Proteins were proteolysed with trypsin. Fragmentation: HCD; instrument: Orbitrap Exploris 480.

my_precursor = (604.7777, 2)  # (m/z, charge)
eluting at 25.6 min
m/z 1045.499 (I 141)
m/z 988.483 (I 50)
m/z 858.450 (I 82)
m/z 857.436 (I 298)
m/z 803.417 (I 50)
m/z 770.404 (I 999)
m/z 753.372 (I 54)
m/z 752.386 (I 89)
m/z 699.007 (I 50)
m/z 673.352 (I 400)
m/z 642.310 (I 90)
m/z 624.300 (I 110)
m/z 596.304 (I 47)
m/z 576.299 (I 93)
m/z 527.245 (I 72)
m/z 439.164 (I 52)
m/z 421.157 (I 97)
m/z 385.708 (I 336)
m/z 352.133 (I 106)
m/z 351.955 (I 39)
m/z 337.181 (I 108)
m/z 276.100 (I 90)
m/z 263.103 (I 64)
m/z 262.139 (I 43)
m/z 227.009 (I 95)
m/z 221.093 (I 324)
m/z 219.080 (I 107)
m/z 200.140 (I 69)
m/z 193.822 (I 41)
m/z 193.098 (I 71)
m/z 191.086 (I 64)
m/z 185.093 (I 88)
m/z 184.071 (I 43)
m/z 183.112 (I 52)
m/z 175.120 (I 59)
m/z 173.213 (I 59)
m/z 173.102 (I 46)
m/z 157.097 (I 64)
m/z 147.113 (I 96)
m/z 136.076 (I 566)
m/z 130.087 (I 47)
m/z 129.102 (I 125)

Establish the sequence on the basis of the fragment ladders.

For the precursor at m/z 604.7777 in charge state 2+, the neutral mass is 1207.541 Da.

For the y series, read from the C-terminus and start from water plus a proton (19.018):
y1 147.113: +128.095 = K
y2 262.139: +115.026 = D
y 576.299: +314.160 = perhaps K + W (order unknown)
y 673.352: +97.053 = P
y 770.404: +97.052 = P
y 857.436: +87.032 = S
y 988.483: +131.047 = M
y 1045.499: +57.016 = G
MH+ exceeds the last y ion by 163.05, corresponding to Y

b ladder from the N-terminus, baseline proton = 1.007:
b2 221.093: +220.086 = perhaps G + Y (order unknown)
b3 352.133: +131.040 = M
b4 439.164: +87.031 = S

From these steps alone: YGMSPP(314.160 Da)DK.

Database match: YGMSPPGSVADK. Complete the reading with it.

GSVA accounts for the 314.160 gap (calc. 314.159).
Peptide mass: 1207.554 Da (calculated).

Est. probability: 90%
Peak assignments:
y1-18: 129.102
y1-17: 130.087
imm Y: 136.076
y1: 147.113
SP-28 internal: 157.097
SP internal: 185.093
MS-28 internal: 191.086
a2: 193.098
MS internal: 219.080
b2: 221.093
y2: 262.139
GMS internal: 276.100
y7(2+): 337.181
b3: 352.133
y8(2+): 385.708
b4-18: 421.157
b4: 439.164
PGSVAD internal: 527.245
y6: 576.299
y7: 673.352
y8-18: 752.386
y8-17: 753.372
y8: 770.404
y9: 857.436
y10: 988.483
y11: 1045.499